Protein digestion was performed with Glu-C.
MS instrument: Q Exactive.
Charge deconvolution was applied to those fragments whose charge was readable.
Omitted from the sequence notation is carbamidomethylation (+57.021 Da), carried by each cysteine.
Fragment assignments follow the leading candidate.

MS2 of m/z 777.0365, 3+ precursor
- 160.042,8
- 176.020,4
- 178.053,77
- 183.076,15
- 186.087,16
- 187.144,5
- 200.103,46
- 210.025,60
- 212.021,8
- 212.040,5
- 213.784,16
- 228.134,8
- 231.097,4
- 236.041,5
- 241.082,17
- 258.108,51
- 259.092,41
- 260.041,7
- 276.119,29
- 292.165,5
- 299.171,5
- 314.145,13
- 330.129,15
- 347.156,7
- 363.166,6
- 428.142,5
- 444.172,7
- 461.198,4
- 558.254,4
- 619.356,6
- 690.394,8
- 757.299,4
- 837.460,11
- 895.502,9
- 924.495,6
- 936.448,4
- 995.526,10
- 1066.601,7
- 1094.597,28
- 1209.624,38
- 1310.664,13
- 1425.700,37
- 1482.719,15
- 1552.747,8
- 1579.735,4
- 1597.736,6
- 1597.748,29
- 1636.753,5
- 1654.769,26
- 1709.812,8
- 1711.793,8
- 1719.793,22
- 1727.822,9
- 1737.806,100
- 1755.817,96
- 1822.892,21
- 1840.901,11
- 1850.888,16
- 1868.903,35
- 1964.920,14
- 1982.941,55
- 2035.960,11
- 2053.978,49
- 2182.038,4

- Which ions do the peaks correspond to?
  276.119 [y2]; 347.156 [y3]; 461.198 [y4]; 200.103 [b2]; 363.166 [b3]; 619.356 [b5]; 690.394 [b6]; 837.460 [b7]; 924.495 [b8]; 995.526 [b9]; 1094.597 [b10]; 1209.624 [b11]; 1310.664 [b12]; 1425.700 [b13]; 1482.719 [b14]; 1597.748 [b15]; 1654.769 [b16]; 1755.817 [b17]; 1868.903 [b18]; 1982.941 [b19]; 2053.978 [b20]; 2182.038 [b21]; 258.108 [y2-H2O]; 259.092 [y2-NH3]; 330.129 [y3-NH3]; 444.172 [y4-NH3]; 183.076 [b2-NH3]; 1579.735 [b15-H2O]; 1636.753 [b16-H2O]; 1737.806 [b17-H2O]; 1850.888 [b18-H2O]; 1964.920 [b19-H2O]; 2035.960 [b20-H2O]; 1066.601 [a10]; 1727.822 [a17]; 1840.901 [a18]; 186.087 [internal-NA]; 228.134 [internal-IN]; 292.165 [internal-YK]; 299.171 [internal-INA]; 314.145 [internal-NAQ]

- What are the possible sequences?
  AQYKKAFSAVDTDGN[Deamidated]GTINAQE [0.98]

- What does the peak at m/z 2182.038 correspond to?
  Peak at m/z 2182.038, assigned b21: the first 21 residues (AQYKKAFSAVDTDGNGTINAQ), charge 1+.

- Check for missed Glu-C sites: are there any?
  No.

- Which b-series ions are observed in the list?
  b2, b3, b5, b6, b7, b8, b9, b10, b11, b12, b13, b14, b15, b16, b17, b18, b19, b20 and b21.